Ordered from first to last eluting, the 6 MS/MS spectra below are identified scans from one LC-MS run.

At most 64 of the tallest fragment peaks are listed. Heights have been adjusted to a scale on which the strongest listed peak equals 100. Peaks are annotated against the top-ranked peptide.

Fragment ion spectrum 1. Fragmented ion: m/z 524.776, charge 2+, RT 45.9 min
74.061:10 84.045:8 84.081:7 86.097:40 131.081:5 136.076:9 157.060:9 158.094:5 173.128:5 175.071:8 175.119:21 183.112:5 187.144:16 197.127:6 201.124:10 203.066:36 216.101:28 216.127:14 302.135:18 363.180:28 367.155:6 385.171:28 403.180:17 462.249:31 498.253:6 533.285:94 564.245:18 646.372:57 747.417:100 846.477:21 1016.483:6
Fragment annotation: 175.119 -> y1; 363.180 -> y3; 462.249 -> y4; 533.285 -> y5; 646.372 -> y6; 747.417 -> y7; 846.477 -> y8; 203.066 -> b2; 302.135 -> b3; 403.180 -> b4; 158.094 -> y1-NH3; 385.171 -> b4-H2O; 498.253 -> b5-H2O; 175.071 -> a2; 173.128 -> int. VT-CO; 183.112 -> int. VT-H2O; 201.124 -> int. VT; 74.061 -> imm(T); 86.097 -> imm(L/I)
Interpretation: SDVTIAVGMR (0.99)
Matched intensity: 80%
Backbone bonds with an ion: 7 of 9
Taxon: Streptococcus mutans

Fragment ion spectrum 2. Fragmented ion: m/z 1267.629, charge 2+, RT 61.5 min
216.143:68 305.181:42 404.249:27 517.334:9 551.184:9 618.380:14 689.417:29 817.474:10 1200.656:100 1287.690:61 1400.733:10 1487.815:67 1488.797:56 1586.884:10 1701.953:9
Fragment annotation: 305.181 -> y3; 404.249 -> y4; 517.334 -> y5; 618.380 -> y6; 689.417 -> y7; 817.474 -> y8; 1200.656 -> y12; 1287.690 -> y13; 1487.815 -> y15; 1586.884 -> y16
Interpretation: MTNNTGNTNVSLSPQSAQATIVSAK (0.90)
Matched intensity: 71%
Backbone bonds with an ion: 10 of 24
Taxon: Streptococcus mutans

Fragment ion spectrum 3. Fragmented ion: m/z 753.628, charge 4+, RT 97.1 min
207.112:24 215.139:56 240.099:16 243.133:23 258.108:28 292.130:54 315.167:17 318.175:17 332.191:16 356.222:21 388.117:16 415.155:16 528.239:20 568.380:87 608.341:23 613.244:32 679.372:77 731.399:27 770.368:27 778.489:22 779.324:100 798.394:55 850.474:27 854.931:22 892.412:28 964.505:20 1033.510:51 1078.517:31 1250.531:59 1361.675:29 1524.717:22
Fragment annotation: 318.175 -> y3; 1033.510 -> y9; 1361.675 -> y12; 1524.717 -> y13; 798.394 -> y14 2+; 854.931 -> y15 2+; 243.133 -> b2; 356.222 -> b3; 770.368 -> b7; 215.139 -> a2; 415.155 -> int. ANND
Interpretation: ELLANNDIYQEIAYSQLSKEELENGK (0.90)
Matched intensity: 32%
Backbone bonds with an ion: 9 of 25
Taxon: Streptococcus mutans
Another precursor seems to contribute: KNILVPEAAEDLDGLAYLQGK [z=3] - 332.191 -> y3; 568.380 -> b5; 608.341 -> y5; 679.372 -> y6; 964.505 -> y9

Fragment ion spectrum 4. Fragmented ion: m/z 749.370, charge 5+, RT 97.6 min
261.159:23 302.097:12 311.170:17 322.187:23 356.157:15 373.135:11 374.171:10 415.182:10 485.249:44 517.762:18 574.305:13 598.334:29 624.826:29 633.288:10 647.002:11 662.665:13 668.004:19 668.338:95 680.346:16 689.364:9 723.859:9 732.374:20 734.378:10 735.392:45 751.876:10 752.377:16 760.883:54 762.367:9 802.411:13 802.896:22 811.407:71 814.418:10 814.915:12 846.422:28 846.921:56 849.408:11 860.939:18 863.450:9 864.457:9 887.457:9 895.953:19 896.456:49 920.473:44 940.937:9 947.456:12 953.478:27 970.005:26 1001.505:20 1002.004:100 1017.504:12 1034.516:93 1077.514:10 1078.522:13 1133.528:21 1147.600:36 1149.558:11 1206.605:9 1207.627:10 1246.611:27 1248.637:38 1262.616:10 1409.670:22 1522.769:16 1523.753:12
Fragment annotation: 322.187 -> y2; 485.249 -> y3; 598.334 -> y4; 735.392 -> y5; 863.450 -> y6; 920.473 -> y7; 1034.516 -> y8; 517.762 -> y8 2+; 1147.600 -> y9; 574.305 -> y9 2+; 1248.637 -> y10; 624.826 -> y10 2+; 732.374 -> y12 2+; 760.883 -> y13 2+; 811.407 -> y14 2+; 860.939 -> y15 2+; 896.456 -> y16 2+; 261.159 -> b2; 633.288 -> b5; 947.456 -> b8; 1133.528 -> b9; 1246.611 -> b10; 1409.670 -> b11; 1522.769 -> b12; 940.937 -> b16 2+; 846.422 -> y6-NH3; 680.346 -> y11-NH3 2+; 723.859 -> y12-NH3 2+; 751.876 -> y13-H2O 2+; 752.377 -> y13-NH3 2+; 802.896 -> y14-NH3 2+; 887.457 -> y16-H2O 2+; 302.097 -> int. GED; 373.135 -> int. ENE; 415.182 -> int. LGED; 864.457 -> y6 isotope
Interpretation: FIENEEGKWLYLGEDGAAVTGSQTINGQHLYFR (0.99)
Matched intensity: 61%
Backbone bonds with an ion: 22 of 32
Taxon: Streptococcus mutans

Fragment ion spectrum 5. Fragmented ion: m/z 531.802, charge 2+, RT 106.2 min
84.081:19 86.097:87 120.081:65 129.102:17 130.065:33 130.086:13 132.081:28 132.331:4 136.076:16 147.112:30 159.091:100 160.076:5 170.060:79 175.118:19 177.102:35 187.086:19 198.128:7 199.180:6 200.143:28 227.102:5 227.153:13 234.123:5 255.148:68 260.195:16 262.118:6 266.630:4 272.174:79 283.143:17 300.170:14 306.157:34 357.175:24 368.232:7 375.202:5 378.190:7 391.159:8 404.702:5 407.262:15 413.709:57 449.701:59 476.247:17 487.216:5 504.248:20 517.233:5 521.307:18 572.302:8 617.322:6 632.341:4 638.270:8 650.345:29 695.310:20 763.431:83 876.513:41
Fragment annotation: 147.112 -> y1; 260.195 -> y2; 407.262 -> y3; 521.307 -> y4; 650.345 -> y5; 763.431 -> y6; 876.513 -> y7; 300.170 -> b2; 129.102 -> y1-H2O; 130.086 -> y1-NH3; 632.341 -> y5-H2O; 272.174 -> a2; 234.123 -> int. NF-CO; 262.118 -> int. NF; 357.175 -> int. LEN; 375.202 -> int. NFL; 391.159 -> int. ENF; 84.081 -> imm(K-NH3); 86.097 -> imm(L/I); 120.081 -> imm(F); 159.091 -> imm(W)
Interpretation: WLLENFLK (0.99)
Matched intensity: 51%
Backbone bonds with an ion: 7 of 7
Taxon: Streptococcus mutans

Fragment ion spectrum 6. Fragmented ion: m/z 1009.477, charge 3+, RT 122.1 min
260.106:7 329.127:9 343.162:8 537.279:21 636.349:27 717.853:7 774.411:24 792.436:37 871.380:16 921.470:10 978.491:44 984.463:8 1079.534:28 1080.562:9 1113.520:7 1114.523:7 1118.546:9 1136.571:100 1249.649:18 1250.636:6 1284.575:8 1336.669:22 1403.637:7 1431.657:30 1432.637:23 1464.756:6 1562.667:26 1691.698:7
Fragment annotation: 537.279 -> y4; 636.349 -> y5; 792.436 -> y7; 921.470 -> y8; 978.491 -> y9; 1079.534 -> y10; 1136.571 -> y11; 1249.649 -> y12; 1336.669 -> y13; 1464.756 -> y14; 343.162 -> b3; 871.380 -> b7; 984.463 -> b8; 1113.520 -> b9; 1284.575 -> b11; 1431.657 -> b12; 1562.667 -> b13; 774.411 -> y7-H2O; 1118.546 -> y11-H2O; 260.106 -> int. MQ; 1114.523 -> b9 isotope
Interpretation: DLNYDIHLENGFMQSIGTGEGVVNTFR (0.99)
Matched intensity: 87%
Backbone bonds with an ion: 16 of 26
Taxon: Streptococcus mutans

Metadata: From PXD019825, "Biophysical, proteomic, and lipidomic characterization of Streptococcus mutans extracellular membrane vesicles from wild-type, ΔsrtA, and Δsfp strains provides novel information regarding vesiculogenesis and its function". The sample originates from Streptococcus mutans serotype C. Experimental condition: material: cytoplasmic membrane; medium: Terleckyj defined medium; genotype: srtA deletion. Protease used: trypsin. Tandem mass spectra were obtained on Q Exactive HF.